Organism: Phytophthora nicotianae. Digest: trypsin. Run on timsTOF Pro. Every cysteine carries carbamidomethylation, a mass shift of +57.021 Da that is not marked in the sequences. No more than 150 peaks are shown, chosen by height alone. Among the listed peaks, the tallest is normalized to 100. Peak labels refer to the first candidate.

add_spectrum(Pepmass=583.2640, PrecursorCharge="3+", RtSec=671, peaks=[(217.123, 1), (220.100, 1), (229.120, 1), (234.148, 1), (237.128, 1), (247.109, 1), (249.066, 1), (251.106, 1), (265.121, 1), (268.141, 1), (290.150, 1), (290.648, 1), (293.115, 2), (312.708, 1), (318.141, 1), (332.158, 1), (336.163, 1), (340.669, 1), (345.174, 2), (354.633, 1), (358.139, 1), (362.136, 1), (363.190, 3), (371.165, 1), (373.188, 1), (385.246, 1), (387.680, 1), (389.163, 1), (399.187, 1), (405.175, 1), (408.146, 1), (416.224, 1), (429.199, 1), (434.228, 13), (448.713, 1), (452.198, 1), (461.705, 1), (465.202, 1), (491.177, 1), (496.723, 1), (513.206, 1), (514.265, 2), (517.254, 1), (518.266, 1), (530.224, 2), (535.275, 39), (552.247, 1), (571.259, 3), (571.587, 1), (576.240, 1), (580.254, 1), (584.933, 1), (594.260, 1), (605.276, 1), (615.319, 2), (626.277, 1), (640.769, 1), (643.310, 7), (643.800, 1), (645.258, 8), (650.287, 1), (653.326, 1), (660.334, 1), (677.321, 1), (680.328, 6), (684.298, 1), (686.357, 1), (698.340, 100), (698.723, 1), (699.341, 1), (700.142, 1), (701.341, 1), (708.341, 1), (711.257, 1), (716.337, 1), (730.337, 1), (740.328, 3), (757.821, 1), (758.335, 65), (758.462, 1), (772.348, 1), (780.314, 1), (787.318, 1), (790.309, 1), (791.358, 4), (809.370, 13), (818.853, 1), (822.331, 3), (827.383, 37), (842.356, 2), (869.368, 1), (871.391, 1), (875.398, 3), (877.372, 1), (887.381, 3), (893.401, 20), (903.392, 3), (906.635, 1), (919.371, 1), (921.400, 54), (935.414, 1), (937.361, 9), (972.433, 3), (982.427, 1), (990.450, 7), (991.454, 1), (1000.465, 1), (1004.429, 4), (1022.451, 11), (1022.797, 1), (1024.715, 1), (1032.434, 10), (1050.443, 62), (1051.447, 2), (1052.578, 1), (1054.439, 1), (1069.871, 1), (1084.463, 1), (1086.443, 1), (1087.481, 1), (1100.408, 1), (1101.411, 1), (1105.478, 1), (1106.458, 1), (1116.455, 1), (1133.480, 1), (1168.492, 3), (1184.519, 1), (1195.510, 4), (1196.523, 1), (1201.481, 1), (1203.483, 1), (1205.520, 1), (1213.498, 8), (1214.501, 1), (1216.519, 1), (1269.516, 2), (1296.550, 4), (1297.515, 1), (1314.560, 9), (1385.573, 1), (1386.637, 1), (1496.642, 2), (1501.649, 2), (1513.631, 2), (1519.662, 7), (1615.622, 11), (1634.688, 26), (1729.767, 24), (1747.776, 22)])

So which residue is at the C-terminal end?
Lysine [K].

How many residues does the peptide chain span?
14 residues in total.

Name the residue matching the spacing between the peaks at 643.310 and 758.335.
The spacing comes out at 115.025. That corresponds to aspartate (D), residue mass 115.027.

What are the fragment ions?
234.148 y2
363.190 y3
434.228 y4
535.275 y5
268.141 y5++
698.340 y6
827.383 y7
990.450 y8
1105.478 y9
1519.662 y12
1634.688 y13
229.120 b2
514.265 b4
643.310 b5
758.335 b6
921.400 b7
1050.443 b8
1213.498 b9
1314.560 b10
757.821 b12++
680.328 y6-H2O
340.669 y6-H2O++
809.370 y7-H2O
972.433 y8-H2O
1501.649 y12-H2O
626.277 b5-NH3
740.328 b6-H2O
903.392 b7-H2O
452.198 b7-H2O++
1032.434 b8-H2O
1296.550 b10-H2O
684.298 b11-H2O++
730.337 a6
893.401 a7
1022.451 a8
1747.776 p
247.109 internal YT-H2O
265.121 internal YT
293.115 internal YE
465.202 internal EYTA
530.224 internal DREE
699.341 y6 13C
991.454 y8 13C
1051.447 b8 13C
1214.501 b9 13C

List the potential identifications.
{"IDREEDYEYTAESK": "99%"}

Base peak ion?
That's y6 at m/z 698.340, in other words the last 6 residues (YTAESK), charge 1+.

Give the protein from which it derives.
Cathepsin cysteine protease (AM587_10005419, A0A0W8BVF0), residues 217 to 230 (other genes whose proteins hold it: 2).